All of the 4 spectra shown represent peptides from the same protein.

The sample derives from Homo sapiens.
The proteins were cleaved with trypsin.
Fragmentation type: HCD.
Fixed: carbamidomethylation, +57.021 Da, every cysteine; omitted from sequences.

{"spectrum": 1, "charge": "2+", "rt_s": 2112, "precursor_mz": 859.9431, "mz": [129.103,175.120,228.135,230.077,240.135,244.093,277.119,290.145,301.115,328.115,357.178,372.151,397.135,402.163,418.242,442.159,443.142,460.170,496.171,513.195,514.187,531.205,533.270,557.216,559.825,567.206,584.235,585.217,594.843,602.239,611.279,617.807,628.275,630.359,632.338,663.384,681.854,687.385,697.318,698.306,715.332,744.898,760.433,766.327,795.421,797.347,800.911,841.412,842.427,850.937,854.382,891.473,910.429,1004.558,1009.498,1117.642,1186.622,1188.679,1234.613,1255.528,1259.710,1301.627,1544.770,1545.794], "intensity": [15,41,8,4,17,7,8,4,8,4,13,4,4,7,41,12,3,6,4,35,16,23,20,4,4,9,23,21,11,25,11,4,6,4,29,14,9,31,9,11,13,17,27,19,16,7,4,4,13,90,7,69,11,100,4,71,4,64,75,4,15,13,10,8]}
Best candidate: ETDNAAIIMKVDKDR (confident)
Peak labels: y8+ = 1004.56, p-H2O++ = 850.94, y9+ = 1117.64, y7+ = 891.47, y10+ = 1188.68, y3+ = 418.24, y1+ = 175.12, b5-H2O+ = 513.20, y12++ = 687.39, y5+ = 632.34, y6+ = 760.43, b6+ = 602.24, b5+ = 531.21, b6-H2O+ = 584.24, b6-NH3+ = 585.22, y4+ = 533.27, y13++ = 744.90, y14++ = 795.42, y11+ = 1259.71, b7+ = 715.33, b4-H2O+ = 442.16, b7-NH3+ = 698.31, y10++ = 594.84, b14+ = 1544.77, b7-H2O+ = 697.32, internal DNA = 301.12, internal TDNA = 402.16, b4+ = 460.17, y2+ = 290.15, internal DNAA = 372.15, b3-H2O+ = 328.12, y11++ = 630.36, internal DN = 230.08, b11+ = 1186.62, b4-NH3+ = 443.14

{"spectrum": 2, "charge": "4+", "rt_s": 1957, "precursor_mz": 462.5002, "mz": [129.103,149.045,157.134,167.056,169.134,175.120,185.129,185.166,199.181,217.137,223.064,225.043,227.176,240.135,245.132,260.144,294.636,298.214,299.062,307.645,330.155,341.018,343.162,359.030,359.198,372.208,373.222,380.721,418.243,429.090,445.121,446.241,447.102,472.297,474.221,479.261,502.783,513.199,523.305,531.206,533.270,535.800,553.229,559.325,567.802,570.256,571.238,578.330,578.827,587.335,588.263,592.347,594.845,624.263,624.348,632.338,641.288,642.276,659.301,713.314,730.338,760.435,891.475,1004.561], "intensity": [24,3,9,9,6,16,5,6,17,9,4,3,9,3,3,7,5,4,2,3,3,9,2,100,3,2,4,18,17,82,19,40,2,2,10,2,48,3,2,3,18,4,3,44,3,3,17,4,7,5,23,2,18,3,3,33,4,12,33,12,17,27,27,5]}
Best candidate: KETDNAAIIMKVDKDR (confident)
Peak labels: y8++ = 502.78, y9++ = 559.33, y7++ = 446.24, b6+ = 659.30, y5+ = 632.34, y6+ = 760.44, y7+ = 891.48, b5+ = 588.26, y6++ = 380.72, y4+ = 533.27, y10++ = 594.85, y3+ = 418.24, b7+ = 730.34, b5-NH3+ = 571.24, internal II-CO = 199.18, y1+ = 175.12, b6-NH3+ = 642.28, b7-NH3+ = 713.31, b4+ = 474.22, internal II = 227.18, internal AI-CO = 157.13, internal IM-CO = 217.14, internal MK = 260.14, internal AI = 185.13, y8+ = 1004.56, b5++ = 294.64, b6-H2O+ = 641.29, internal AII = 298.21, y9+++ = 373.22, b6++ = 330.16, b2-H2O+ = 240.14, b5-H2O+ = 570.26, internal IM = 245.13, internal IMKV = 472.30, y6-NH3++ = 372.21

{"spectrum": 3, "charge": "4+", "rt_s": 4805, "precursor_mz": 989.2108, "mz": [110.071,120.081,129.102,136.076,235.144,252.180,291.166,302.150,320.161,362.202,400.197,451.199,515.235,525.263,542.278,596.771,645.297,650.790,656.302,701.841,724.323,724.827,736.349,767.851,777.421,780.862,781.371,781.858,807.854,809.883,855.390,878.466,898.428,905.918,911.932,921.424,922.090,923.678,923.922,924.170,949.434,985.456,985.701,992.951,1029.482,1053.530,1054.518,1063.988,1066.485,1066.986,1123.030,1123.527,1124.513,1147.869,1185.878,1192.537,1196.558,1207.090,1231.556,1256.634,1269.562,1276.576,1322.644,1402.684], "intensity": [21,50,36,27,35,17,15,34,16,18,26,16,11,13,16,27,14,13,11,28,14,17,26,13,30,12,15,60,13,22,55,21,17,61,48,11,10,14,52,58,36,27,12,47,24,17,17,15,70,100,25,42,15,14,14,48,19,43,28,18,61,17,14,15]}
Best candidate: YVHDDGRVSYPLCFIFSSPVGCKPEQQMMYAGSK (confident)
Peak labels: y19++ 13C = 1066.99, y19++ = 1066.49, y11+ = 1269.56, y16++ = 905.92, b13++ = 781.86, y32++++ 13C2 = 924.17, b14++ = 855.39, y32++++ 13C = 923.92, imm F = 120.08, b10+ = 1192.54, b15++ = 911.93, y18++ = 992.95, y20++ 13C = 1123.53, y1-H2O+ = 129.10, y17++ = 949.43, a2+ = 235.14, b12++ = 701.84, b10++ = 596.77, imm Y = 136.08, b16++ = 985.46, b3+ = 400.20, y20++ = 1123.03, b9+ = 1029.48, imm H = 110.07, y21++ = 1196.56, y4+ = 362.20, y22++ = 1276.58, internal PVGCK = 542.28, b18-NH3++ = 1063.99, y3+ = 291.17, b12+ = 1402.68, y32++++ = 923.68, b11++ = 645.30, y14++ = 807.85, y5+ = 525.26, y6+ = 656.30, y24+++ = 921.42

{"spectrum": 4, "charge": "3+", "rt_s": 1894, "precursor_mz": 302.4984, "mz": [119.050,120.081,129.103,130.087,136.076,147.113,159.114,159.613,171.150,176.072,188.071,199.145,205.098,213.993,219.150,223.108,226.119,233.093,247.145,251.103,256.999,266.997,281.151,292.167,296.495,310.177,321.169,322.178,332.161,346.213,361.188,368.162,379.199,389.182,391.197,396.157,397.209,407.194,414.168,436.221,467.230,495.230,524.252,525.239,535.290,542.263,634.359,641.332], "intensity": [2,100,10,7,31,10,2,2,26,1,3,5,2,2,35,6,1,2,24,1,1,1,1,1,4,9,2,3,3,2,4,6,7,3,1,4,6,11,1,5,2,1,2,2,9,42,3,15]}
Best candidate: FVVYSYK (probable)
Peak labels: imm F = 120.08, y4-H2O+ = 542.26, a2+ = 219.15, imm Y = 136.08, internal VV-CO = 171.15, b2+ = 247.15, y5-H2O+ = 641.33, y1+ = 147.11, y1-H2O+ = 129.10, y2+ = 310.18, y3-H2O+ = 379.20, y1-NH3+ = 130.09, y3+ = 397.21, internal YS-CO = 223.11, internal VV = 199.15, p-H2O+++ = 296.50, internal YSY-H2O = 396.16, y5-H2O++ = 321.17, internal YS-H2O = 233.09, b3+ = 346.21, y2-H2O+ = 292.17, internal YS = 251.10, internal YSY = 414.17

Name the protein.
Glia maturation factor gamma (GMFG, O60234).

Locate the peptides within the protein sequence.
KETDNAAIIMKVDKDR (25-40), ETDNAAIIMKVDKDR (26-40), FVVYSYK (68-74), YVHDDGRVSYPLCFIFSSPVGCKPEQQMMYAGSK (75-108).

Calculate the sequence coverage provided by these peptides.
Coverage 40% (57/142 residues).